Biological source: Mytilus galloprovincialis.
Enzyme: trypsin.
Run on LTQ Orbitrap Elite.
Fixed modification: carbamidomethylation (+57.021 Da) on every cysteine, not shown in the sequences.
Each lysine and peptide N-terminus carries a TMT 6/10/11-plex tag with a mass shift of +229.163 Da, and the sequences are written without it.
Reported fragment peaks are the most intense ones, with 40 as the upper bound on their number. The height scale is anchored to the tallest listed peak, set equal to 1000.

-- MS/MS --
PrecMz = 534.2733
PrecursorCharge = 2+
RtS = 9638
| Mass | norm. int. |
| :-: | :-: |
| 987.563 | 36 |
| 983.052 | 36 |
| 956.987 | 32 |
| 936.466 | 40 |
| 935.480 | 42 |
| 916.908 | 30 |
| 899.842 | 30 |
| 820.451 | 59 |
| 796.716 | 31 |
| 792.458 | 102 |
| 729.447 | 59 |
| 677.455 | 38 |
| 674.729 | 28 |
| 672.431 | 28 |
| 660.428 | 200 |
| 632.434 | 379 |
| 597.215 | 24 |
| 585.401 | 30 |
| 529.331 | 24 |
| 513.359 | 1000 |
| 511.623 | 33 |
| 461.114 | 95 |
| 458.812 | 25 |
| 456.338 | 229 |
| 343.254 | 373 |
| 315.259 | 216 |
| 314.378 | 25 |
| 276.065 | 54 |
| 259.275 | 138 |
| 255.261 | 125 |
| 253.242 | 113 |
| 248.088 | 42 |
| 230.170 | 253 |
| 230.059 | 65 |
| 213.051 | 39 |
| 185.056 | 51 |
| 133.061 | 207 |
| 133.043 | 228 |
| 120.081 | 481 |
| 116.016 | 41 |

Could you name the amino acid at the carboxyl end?
Asparagine, N.

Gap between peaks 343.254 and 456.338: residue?
Peak-to-peak difference 113.084; matches leucine or isoleucine (L/I), residue mass 113.084.

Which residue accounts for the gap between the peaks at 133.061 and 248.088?
They sit 115.027 apart, and that matches aspartate (D) (residue mass 115.027).

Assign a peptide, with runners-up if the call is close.
ILGFCDN
Confidence: 98%

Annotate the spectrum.
immonium F: 120.081
immonium C(cam): 133.043
y_1: 133.061
intact tag: 230.170
y_2: 248.088
CD internal: 276.065
a_1: 315.259
b_1: 343.254
b_2: 456.338
b_3: 513.359
a_4: 632.434
b_4: 660.428
a_5: 792.458
b_5: 820.451
b_6: 935.480